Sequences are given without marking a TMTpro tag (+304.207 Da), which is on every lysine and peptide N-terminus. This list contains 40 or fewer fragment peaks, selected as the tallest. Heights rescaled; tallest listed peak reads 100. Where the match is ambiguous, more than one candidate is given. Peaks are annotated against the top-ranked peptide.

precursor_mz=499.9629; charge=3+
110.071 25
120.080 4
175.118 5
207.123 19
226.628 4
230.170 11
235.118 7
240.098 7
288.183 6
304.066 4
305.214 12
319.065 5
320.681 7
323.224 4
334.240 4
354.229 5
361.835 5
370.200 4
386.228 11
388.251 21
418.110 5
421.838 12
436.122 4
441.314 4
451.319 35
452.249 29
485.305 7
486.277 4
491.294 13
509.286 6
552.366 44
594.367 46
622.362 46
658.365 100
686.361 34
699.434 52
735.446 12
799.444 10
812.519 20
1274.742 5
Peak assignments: 110.071 Imm-H | 120.080 Imm-F | 207.123 int. PH-CO | 235.118 int. PH | 305.214 cleaved tag | 451.319 y1 | 452.249 b1 | 485.305 b2-CH4SO | 552.366 y2 | 622.362 b3-CH4SO | 658.365 a3 | 686.361 b3 | 699.434 y3 | 735.446 b4-CH4SO | 799.444 b4 | 812.519 y4
Rank 1: M[+15.9949]PHLFTK
Confidence: confident
Alternatives: -
Theoretical neutral mass: 1496.8671 Da | Error: -0.1 ppm | Backbone bonds with an ion: 5 of 6 | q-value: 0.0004 | Species: Mus musculus | Precursor neutral mass: 1496.867 Da

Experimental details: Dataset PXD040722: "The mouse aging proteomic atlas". Species: Mus musculus. Experimental condition: strain: C57BL/6J; genotype: wild type; mixed in run: ages 6, 15, 24 and 30 months. Proteolysis: trypsin. What were the spectra measured on? Orbitrap Fusion Lumos.